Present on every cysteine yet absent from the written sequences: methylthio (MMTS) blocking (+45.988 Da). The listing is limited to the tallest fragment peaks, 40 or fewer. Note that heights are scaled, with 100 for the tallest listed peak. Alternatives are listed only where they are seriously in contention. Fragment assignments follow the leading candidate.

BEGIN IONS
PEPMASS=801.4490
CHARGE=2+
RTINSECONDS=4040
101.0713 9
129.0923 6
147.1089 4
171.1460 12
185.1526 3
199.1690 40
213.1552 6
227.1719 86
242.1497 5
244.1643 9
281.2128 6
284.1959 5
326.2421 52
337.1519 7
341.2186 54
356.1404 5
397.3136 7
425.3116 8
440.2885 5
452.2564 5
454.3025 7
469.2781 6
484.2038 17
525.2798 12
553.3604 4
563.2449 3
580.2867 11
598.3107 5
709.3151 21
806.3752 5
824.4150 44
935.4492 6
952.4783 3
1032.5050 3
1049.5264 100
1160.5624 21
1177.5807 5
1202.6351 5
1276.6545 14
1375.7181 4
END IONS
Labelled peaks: y2 (244.1643); y3 (341.2186); y4 (469.2781); y5 (598.3107); y7 (824.4150); y8 (952.4783); y9 (1049.5264); y10 (1177.5807); y11 (1276.6545); y12 (1375.7181); b2 (227.1719); b3 (326.2421); b4 (425.3116); b5 (553.3604); y4-17 (452.2564); y8-17 (935.4492); y9-17 (1032.5050); y10-17 (1160.5624); y10-18^2 (580.2867); a4 (397.3136); int LVVQ (440.2885); int QPEE (484.2038); int PQPEEQ (709.3151); immonium Q (101.0713)
Match: LLVVQPQPEEQPPK, probability 0.99
Calculated mass: 1600.8825 Da
Mass error: +0.6 ppm
Intensity explained: 79%
Backbone bonds with an ion: 10 of 13
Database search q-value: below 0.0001
Observed mass: 1600.883 Da

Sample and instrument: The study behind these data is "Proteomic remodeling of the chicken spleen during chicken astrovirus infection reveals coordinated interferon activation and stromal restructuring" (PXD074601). The sample was sourced from Gallus gallus. Experimental condition: strain: specific-pathogen-free White Leghorn; material: spleen; time: 4 days post-infection. Proteolysis was carried out with trypsin. Instrument used: Q Exactive.